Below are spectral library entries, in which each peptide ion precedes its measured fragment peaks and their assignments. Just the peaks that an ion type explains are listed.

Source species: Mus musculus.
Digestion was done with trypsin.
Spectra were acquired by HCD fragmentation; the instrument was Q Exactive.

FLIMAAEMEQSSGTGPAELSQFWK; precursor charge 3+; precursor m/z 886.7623
Mz 216.10; y 0.04; annotation int(QS)
Mz 233.17; y 0.69; annotation a2
Mz 261.09; y 0.20; annotation int(EM)
Mz 261.16; y 0.98; annotation b2
Mz 274.12; y 0.09; annotation int(MAA)
Mz 298.14; y 0.11; annotation int(PAE)
Mz 316.17; y 0.08; annotation y2-NH3
Mz 333.19; y 0.33; annotation y2
Mz 374.25; y 0.39; annotation b3
Mz 403.16; y 0.08; annotation int(MAAE)
Mz 411.23; y 0.07; annotation int(PAEL)
Mz 463.24; y 0.09; annotation y3-NH3
Mz 480.26; y 0.32; annotation y3
Mz 553.29; y 0.38; annotation y9^2+
Mz 581.80; y 0.07; annotation y10^2+
Mz 608.32; y 0.21; annotation y4
Mz 695.35; y 0.62; annotation y5
Mz 776.40; y 0.23; annotation b7
Mz 808.43; y 0.53; annotation y6
Mz 907.44; y 0.09; annotation b8
Mz 937.48; y 0.44; annotation y7
Mz 1008.51; y 0.29; annotation y8
Mz 1105.57; y 1.00; annotation y9
Mz 1162.59; y 0.52; annotation y10
Mz 1302.66; y 0.12; annotation y12-H2O
Mz 1320.66; y 0.27; annotation y12
Mz 1407.70; y 0.10; annotation y13
Mz 1408.69; y 0.10; annotation y13 isotope
Certainty: 99%

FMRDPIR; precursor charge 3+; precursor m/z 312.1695
Mz 70.07; y 0.17; annotation imm P
Mz 86.10; y 0.31; annotation imm L/I
Mz 104.05; y 0.07; annotation imm M
Mz 112.09; y 0.02; annotation imm R-NH3
Mz 120.08; y 1.00; annotation imm F
Mz 158.09; y 0.03; annotation y1-NH3
Mz 175.12; y 0.18; annotation y1
Mz 183.15; y 0.03; annotation int(PI-CO)
Mz 193.13; y 0.02; annotation y3^2+
Mz 211.14; y 0.01; annotation int(PI)
Mz 251.12; y 0.03; annotation a2
Mz 272.14; y 0.03; annotation int(RD)
Mz 275.63; y 0.05; annotation b4^2+
Mz 288.15; y 0.02; annotation int(MR)
Mz 288.20; y 0.03; annotation y2
Mz 328.70; y 0.11; annotation y5^2+
Mz 368.23; y 0.02; annotation y3-NH3
Mz 385.21; y 0.02; annotation y6-H2O^2+
Mz 385.26; y 0.28; annotation y3
Mz 394.22; y 0.52; annotation y6^2+
Mz 403.18; y 0.22; annotation int(MRD)
Mz 482.28; y 0.01; annotation y4-H2O
Mz 500.29; y 0.02; annotation y4
Mz 550.25; y 0.01; annotation b4
Certainty: 99%

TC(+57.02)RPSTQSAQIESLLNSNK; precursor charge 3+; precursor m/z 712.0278
Mz 159.08; y 0.07; annotation int(SA)
Mz 200.10; y 0.05; annotation int(AQ)
Mz 201.12; y 0.09; annotation int(SL)
Mz 215.14; y 0.21; annotation int(IE-CO)
Mz 243.13; y 0.19; annotation int(IE)
Mz 261.16; y 0.05; annotation y2
Mz 262.09; y 0.06; annotation b2
Mz 348.19; y 0.19; annotation y3
Mz 407.19; y 0.10; annotation b7-H2O^2+
Mz 416.19; y 0.07; annotation b7^2+
Mz 418.19; y 0.25; annotation b3
Mz 445.20; y 0.18; annotation y4-NH3
Mz 450.70; y 0.24; annotation b8-H2O^2+
Mz 459.71; y 0.22; annotation b8^2+
Mz 462.23; y 0.39; annotation y4
Mz 486.22; y 0.19; annotation b9-H2O^2+
Mz 495.23; y 0.18; annotation b9^2+
Mz 559.26; y 0.40; annotation b10^2+
Mz 564.31; y 0.09; annotation y10-H2O^2+
Mz 575.32; y 0.49; annotation y5
Mz 602.27; y 0.08; annotation b5
Mz 685.31; y 0.06; annotation b6-H2O
Mz 688.40; y 0.20; annotation y6
Mz 703.32; y 0.21; annotation b6
Mz 775.43; y 0.50; annotation y7
Mz 803.38; y 0.06; annotation a7
Mz 831.38; y 0.45; annotation b7
Mz 886.46; y 0.17; annotation y8-H2O
Mz 900.40; y 0.10; annotation b8-H2O
Mz 904.47; y 1.00; annotation y8
Mz 918.41; y 0.22; annotation b8
Mz 961.45; y 0.21; annotation a9
Mz 989.45; y 0.52; annotation b9
Mz 1017.56; y 0.58; annotation y9
Mz 1117.51; y 0.56; annotation b10
Mz 1128.60; y 0.19; annotation y10-NH3
Mz 1145.62; y 0.27; annotation y10
Certainty: 99%

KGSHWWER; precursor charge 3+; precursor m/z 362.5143
Mz 84.05; y 0.13; annotation imm E-H2O
Mz 84.08; y 1.00; annotation imm K-NH3
Mz 102.06; y 0.06; annotation imm E
Mz 110.07; y 0.35; annotation imm H
Mz 112.09; y 0.05; annotation imm R-NH3
Mz 159.09; y 0.48; annotation imm W
Mz 175.12; y 0.52; annotation y1
Mz 197.10; y 0.05; annotation b4-NH3^2+
Mz 304.16; y 0.06; annotation y2
Mz 407.19; y 0.15; annotation y5^2+
Mz 410.21; y 0.06; annotation b4
Mz 479.22; y 0.11; annotation y7^2+
Mz 490.24; y 0.34; annotation y3
Mz 676.32; y 0.32; annotation y4
Certainty: 99%

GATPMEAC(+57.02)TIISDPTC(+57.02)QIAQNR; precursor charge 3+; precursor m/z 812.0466
Mz 175.12; y 0.12; annotation y1
Mz 187.14; y 0.06; annotation int(TI-CO)
Mz 199.11; y 0.06; annotation int(TP)
Mz 201.11; y 0.09; annotation int(PM-CO)
Mz 215.14; y 0.04; annotation int(TI)
Mz 229.10; y 0.11; annotation int(PM)
Mz 230.11; y 0.12; annotation b3
Mz 272.13; y 0.05; annotation y2-NH3
Mz 289.10; y 0.10; annotation int(C(+57.02)Q)
Mz 289.16; y 0.19; annotation y2
Mz 357.16; y 0.10; annotation int(C(+57.02)TI-H2O)
Mz 358.14; y 0.22; annotation int(PME)
Mz 375.17; y 0.05; annotation int(C(+57.02)TI)
Mz 417.22; y 0.29; annotation y3
Mz 429.18; y 0.15; annotation int(PMEA)
Mz 440.20; y 0.04; annotation b5-H2O
Mz 445.21; y 0.04; annotation y7^2+
Mz 471.23; y 0.07; annotation y4-NH3
Mz 487.20; y 0.10; annotation int(PTC(+57.02)Q)
Mz 488.26; y 0.81; annotation y4
Mz 535.76; y 0.06; annotation y9-NH3^2+
Mz 544.27; y 0.58; annotation y9^2+
Mz 569.24; y 0.11; annotation b6-H2O
Mz 587.25; y 0.05; annotation b6
Mz 589.21; y 0.04; annotation int(PMEAC(+57.02))
Mz 601.34; y 0.49; annotation y5
Mz 640.27; y 0.06; annotation b7-H2O
Mz 690.26; y 0.06; annotation int(PMEAC(+57.02)T)
Mz 729.40; y 0.35; annotation y6
Mz 889.43; y 0.44; annotation y7
Mz 901.36; y 0.12; annotation b9-H2O
Mz 990.48; y 0.28; annotation y8
Mz 1014.44; y 0.15; annotation b10-H2O
Mz 1069.52; y 0.14; annotation y9-H2O
Mz 1070.51; y 0.17; annotation y9-NH3
Mz 1087.53; y 1.00; annotation y9
Mz 1202.55; y 0.16; annotation y10
Mz 1289.59; y 0.36; annotation y11
Mz 1402.67; y 0.10; annotation y12
Mz 1403.67; y 0.11; annotation y12 isotope
Certainty: 99%